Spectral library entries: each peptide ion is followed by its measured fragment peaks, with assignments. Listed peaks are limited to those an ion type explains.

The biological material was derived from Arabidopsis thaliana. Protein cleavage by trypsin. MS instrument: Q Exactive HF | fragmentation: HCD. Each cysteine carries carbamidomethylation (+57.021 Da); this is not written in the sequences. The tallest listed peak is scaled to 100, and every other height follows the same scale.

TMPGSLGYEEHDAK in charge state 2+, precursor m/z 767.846
129.1019	4	y1-H2O
147.1129	3	y1
155.0814	7	internal PG
205.1007	29	a2
218.1499	15	y2
224.1034	3	internal PGS-H2O
233.0958	10	b2
242.1136	14	internal PGS
333.1769	3	y3
355.1988	6	internal PGSL
412.2196	1	internal PGSLG
470.2355	6	y4
574.7668	1	y10++
599.2808	4	y5
603.2755	3	y11++
642.7961	11	y12-H2O++
651.8020	100	y12++
728.3206	5	y6
891.3812	5	y7
948.4065	22	y8
1061.4935	7	y9
1148.5243	5	y10
1205.5398	8	y11
1284.5869	1	y12-H2O
1302.5992	27	y12
Chance of being right: 99%

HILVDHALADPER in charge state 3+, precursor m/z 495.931
110.0717	82	imm(H)
157.1330	5	internal AL-CO
175.1191	21	y1
185.1285	2	internal AL
215.1033	2	internal VD
223.1555	41	a2
251.1499	28	b2
253.0927	2	internal DH
346.2240	3	b3-H2O
349.1913	8	b6-H2O++
358.1980	67	b6++
384.1872	7	y3-NH3
393.7171	31	b7++
401.2143	100	y3
454.7287	5	y8++
465.2443	3	internal LVDH
512.2455	2	y9++
516.2423	8	y4
543.2899	6	b10++
578.3288	39	b5
587.2796	25	y5
618.3226	7	y11++
674.8650	6	y12++
700.3591	39	y6
771.4011	23	y7
Chance of being right: 99%

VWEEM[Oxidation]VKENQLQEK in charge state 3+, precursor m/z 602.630
102.0554	28	imm(E)
104.0532	13	imm(M)
129.1025	100	y1-H2O
130.0861	33	y1-NH3
147.1126	61	y1
159.0918	11	imm(W)
258.1628	21	a2
276.1540	28	y2
286.1541	33	b2
386.2039	12	y3-H2O
387.1857	16	y3-NH3
404.2121	29	y3
508.7713	24	y8++
558.3074	12	y9++
759.4016	25	y6
760.8653	47	y12++
853.9069	70	y13++
888.4428	41	y7
1016.5273	34	y8
1115.5941	10	y9
Chance of being right: 99%

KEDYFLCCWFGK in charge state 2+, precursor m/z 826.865
101.1078	8	a1
120.0810	26	imm(F)
129.1024	100	y1-H2O
130.0863	11	y1-NH3
133.0428	5	imm(C(cam))
136.0758	9	imm(Y)
147.1127	21	y1
159.0917	27	imm(W)
186.1237	10	y2-H2O
187.1074	4	y2-NH3
204.1343	68	y2
240.1343	37	b2-H2O
241.1163	7	b2-NH3
258.1445	16	b2
283.1438	8	internal YF-CO
311.1380	8	internal YF
321.0684	5	internal CC
347.1165	5	internal CW
351.2024	52	y3
355.1606	12	b3-H2O
356.1446	8	b3-NH3
373.1719	37	b3
408.1384	5	internal EDY
507.1457	5	internal CCW
508.2387	9	a4
518.2267	5	b4-H2O
519.2129	4	b4-NH3
536.2348	14	b4
537.2852	16	y4
655.3107	8	a5
666.2839	4	b5-NH3
683.3051	16	b5
697.3173	24	y5
796.3879	19	b6
817.8634	4	precursor-H2O++
818.3544	22	precursor-NH3++
857.3444	44	y6
956.4193	9	b7
970.4272	39	y7
1116.4491	11	b8
1117.4915	39	y8
1280.5641	25	y9
1302.5286	13	b9
1395.5857	30	y10
1449.5919	12	b10
1506.6229	6	b11
1524.6316	24	y11
Chance of being right: 99%